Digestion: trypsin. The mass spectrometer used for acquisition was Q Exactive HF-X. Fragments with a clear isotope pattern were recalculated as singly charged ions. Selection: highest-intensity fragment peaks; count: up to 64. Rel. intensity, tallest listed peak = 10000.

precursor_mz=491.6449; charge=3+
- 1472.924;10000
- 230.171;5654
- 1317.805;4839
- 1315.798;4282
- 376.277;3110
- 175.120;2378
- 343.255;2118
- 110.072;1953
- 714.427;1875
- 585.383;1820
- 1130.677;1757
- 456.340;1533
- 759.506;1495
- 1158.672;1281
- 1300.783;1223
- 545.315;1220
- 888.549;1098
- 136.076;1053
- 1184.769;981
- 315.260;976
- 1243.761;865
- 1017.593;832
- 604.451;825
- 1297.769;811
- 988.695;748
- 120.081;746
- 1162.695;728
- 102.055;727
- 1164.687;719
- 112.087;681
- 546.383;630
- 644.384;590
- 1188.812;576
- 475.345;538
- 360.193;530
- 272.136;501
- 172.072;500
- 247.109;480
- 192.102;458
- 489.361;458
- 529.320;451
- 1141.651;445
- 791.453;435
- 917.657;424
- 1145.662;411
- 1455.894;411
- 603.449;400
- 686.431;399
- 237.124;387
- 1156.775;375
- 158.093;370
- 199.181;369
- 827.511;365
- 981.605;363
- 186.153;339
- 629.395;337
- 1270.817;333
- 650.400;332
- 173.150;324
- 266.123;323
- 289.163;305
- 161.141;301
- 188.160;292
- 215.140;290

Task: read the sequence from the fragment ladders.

Precursor record: m/z 491.6449 | charge 3+ | neutral mass 1471.913 Da.

Reading from the C-terminal end, the y series starts at water plus a proton (19.018):
y1 175.120: +156.102 = R
y2 289.163: +114.043 = N
y4 759.506: +470.343 = perhaps K(+229.16) + L/I (order unknown)
y5 888.549: +129.043 = E
y6 1017.593: +129.044 = E
y7 1130.677: +113.084 = L/I
Delta mass, final y ion to intact peptide (MH+): 342.24 = L/I with the terminal +229.16

b series, reading in from the N-terminus, initial value a proton (1.007):
b1 343.255: +342.248 = L/I with the terminal +229.16
b2 456.340: +113.085 = L/I
b3 585.383: +129.043 = E
b4 714.427: +129.044 = E
b5 827.511: +113.084 = L/I
b6 1184.769: +357.258 = K(+229.16)
Subtract the last b ion from the whole peptide (MH+, less water): 270.14 = perhaps N + R (order unknown)

The matched sequence, [TMT6plex]-LIEELK[TMT6plex]NR, has a theoretical mass of 1471.913 Da. Telling L from I takes more than these masses.

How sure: firm, 99%
Explained peaks: 175.120 -> y1, 289.163 -> y2, 759.506 -> y4, 888.549 -> y5, 1017.593 -> y6, 1130.677 -> y7, 343.255 -> b1, 456.340 -> b2, 585.383 -> b3, 714.427 -> b4, 827.511 -> b5, 1184.769 -> b6, 158.093 -> y1-NH3, 272.136 -> y2-NH3, 629.395 -> y3-NH3, 315.260 -> a1, 686.431 -> a4, 1156.775 -> a6, 1472.924 -> precursor, 102.055 -> imm. E, 112.087 -> imm. R-NH3, 230.171 -> cleaved tag